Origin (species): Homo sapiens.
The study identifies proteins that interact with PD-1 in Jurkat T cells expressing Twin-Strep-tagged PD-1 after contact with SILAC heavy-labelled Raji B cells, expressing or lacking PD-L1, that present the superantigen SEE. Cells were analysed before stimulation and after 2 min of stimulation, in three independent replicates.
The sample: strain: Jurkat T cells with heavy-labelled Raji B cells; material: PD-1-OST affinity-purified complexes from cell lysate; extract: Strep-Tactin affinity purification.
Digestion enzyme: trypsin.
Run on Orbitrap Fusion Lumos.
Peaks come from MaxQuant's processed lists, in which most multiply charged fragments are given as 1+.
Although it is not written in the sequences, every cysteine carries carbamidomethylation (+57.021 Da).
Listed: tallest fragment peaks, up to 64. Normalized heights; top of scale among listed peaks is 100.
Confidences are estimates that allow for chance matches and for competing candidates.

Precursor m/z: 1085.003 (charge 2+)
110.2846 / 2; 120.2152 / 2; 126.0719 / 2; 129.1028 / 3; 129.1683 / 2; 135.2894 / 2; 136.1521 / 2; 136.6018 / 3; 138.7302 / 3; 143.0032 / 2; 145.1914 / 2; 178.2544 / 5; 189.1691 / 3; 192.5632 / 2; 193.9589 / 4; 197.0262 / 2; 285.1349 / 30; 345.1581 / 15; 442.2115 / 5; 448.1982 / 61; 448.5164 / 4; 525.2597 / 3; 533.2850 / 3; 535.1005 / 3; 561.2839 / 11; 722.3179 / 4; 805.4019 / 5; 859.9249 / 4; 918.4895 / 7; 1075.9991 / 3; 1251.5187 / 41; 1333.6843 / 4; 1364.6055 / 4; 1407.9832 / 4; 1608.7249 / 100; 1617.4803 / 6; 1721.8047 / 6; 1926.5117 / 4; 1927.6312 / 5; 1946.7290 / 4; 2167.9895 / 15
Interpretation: FHYLPFLPSTEDVYDCR(+10.01)
Estimated confidence: 90%
Modifications: a heavy SILAC label on R17
Chemical formula: C94[13C]6H139N19[15N]4O29S
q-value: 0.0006
Protein match: HLA class II histocompatibility antigen, DR alpha chain (HLA-DRA, P01903)
Protein's organism: Homo sapiens
Neutral mass: 2167.991 Da
Annotation: y2 = 345.1581; y5 = 722.3179; y10 = 1251.5187; y11 = 1364.6055; y13 = 1608.7249; y14 = 1721.8047; b2 = 285.1349; b3 = 448.1982; b4 = 561.2839; b6 = 805.4019; b7 = 918.4895; a4 = 533.2850; p-18^2 = 1075.9991